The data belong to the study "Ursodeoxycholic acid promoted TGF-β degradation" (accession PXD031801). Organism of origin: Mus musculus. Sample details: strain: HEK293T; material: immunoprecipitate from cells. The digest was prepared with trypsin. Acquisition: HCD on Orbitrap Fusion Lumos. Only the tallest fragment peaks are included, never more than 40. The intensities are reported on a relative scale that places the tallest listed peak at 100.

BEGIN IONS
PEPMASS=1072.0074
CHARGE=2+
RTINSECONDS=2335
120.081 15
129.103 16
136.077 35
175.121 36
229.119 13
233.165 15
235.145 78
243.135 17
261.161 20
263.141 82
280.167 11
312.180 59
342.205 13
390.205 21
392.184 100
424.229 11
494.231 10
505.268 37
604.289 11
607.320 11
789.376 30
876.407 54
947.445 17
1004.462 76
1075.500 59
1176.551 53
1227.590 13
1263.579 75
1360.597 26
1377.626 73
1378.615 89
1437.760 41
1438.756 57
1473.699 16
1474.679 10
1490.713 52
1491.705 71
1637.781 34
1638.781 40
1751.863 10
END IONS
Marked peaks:
- 120.081: Imm-F
- 136.077: Imm-Y
- 175.121: y1
- 229.119: internal VE
- 233.165: internal LF-CO
- 235.145: a2
- 243.135: internal EL
- 261.161: internal LF
- 263.141: b2
- 312.180: y2
- 342.205: internal VEL
- 390.205: internal ELF
- 392.184: b3
- 494.231: y10-NH3^2
- 505.268: b4
- 604.289: y4
- 789.376: y7
- 876.407: y8
- 947.445: y9
- 1004.462: y10
- 1075.500: y11
- 1176.551: y12
- 1263.579: y13
- 1360.597: y14-H2O
- 1378.615: y14
- 1473.699: y15-H2O
- 1474.679: y15-NH3
- 1491.705: y15
- 1638.781: y16
- 1751.863: y17
Ranked matches: {"YVELFLN[Deamidated]STAGASGGAYEHR": "65%", "YVELFLNSTAGASGGAYEHR via the M+1 peak": "20%"}
A deamidated peptide is hard to tell from a heavier isotope of the unmodified one.
Measured neutral mass: 2142.000 Da